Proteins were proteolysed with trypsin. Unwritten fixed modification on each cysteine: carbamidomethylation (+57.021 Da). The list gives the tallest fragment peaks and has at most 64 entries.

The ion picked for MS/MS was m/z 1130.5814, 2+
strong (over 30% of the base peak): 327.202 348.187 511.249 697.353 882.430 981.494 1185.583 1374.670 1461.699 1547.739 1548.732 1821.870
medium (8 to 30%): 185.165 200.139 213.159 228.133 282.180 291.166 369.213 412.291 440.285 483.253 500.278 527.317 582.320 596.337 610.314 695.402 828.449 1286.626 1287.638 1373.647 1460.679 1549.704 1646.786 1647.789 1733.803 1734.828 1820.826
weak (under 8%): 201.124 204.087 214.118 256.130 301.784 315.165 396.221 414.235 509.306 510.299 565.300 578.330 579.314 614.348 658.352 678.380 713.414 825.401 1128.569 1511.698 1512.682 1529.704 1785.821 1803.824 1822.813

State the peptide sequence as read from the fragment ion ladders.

The precursor is at m/z 1130.5814, its charge is 2+, and its neutral mass is 2259.148 Da.

The y series is read from the C-terminus and starts from water plus a proton (19.018):
y 291.166: +272.148 = a gap (residues unknown)
y 348.187: +57.021 = G
y 511.249: +163.062 = Y
y 610.314: +99.065 = V
y 697.353: +87.039 = S
y 825.401: +128.048 = Q
y 882.430: +57.029 = G
y 981.494: +99.064 = V
y 1128.569: +147.075 = F
y 1185.583: +57.014 = G
y 1286.626: +101.043 = T
y 1373.647: +87.021 = S
y 1460.679: +87.032 = S
y 1646.786: +186.107 = possibly S + V
y 1733.803: +87.017 = S
Difference between MH+ and the last y ion: 526.35 = a gap (residues unknown)

From the N-terminus, the b series, with one proton (1.007) as its origin:
b2 213.159: +212.152 = possibly L/I + V
b3 327.202: +114.043 = N
b4 440.285: +113.083 = L/I
b5 527.317: +87.032 = S
b6 614.348: +87.031 = S
b7 713.414: +99.066 = V

From b 713.414, y 1460.679 and the neutral mass: 87.07 = S

Sequence with mass gaps: (212.152 Da)NLSSVSSSTGFVGQSVYG(272.148 Da). L is written for L/I.

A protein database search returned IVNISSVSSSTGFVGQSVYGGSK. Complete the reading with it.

Gap 212.152 -> IV (212.152)
Gap 272.148 -> GSK (272.148)
Total: 2259.138 Da calculated, 2259.148 Da from the precursor.

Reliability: 99%
Peak annotations:
185.165  a2
200.139  internal NI-CO
201.124  internal IS
213.159  b2
214.118  internal VN
228.133  internal NI
291.166  y3
315.165  internal NIS
327.202  b3
348.187  y4
412.291  a4
414.235  internal VNIS
440.285  b4
509.306  b5-H2O
510.299  b5-NH3
511.249  y5
527.317  b5
596.337  b6-H2O
610.314  y6
614.348  b6
695.402  b7-H2O
697.353  y7
713.414  b7
825.401  y8
882.430  y9
981.494  y10
1128.569  y11
1185.583  y12
1286.626  y13
1287.638  y13 isotope
1373.647  y14
1460.679  y15
1529.704  y16-H2O
1547.739  y16
1646.786  y17
1647.789  y17 isotope
1733.803  y18
1803.824  y19-NH3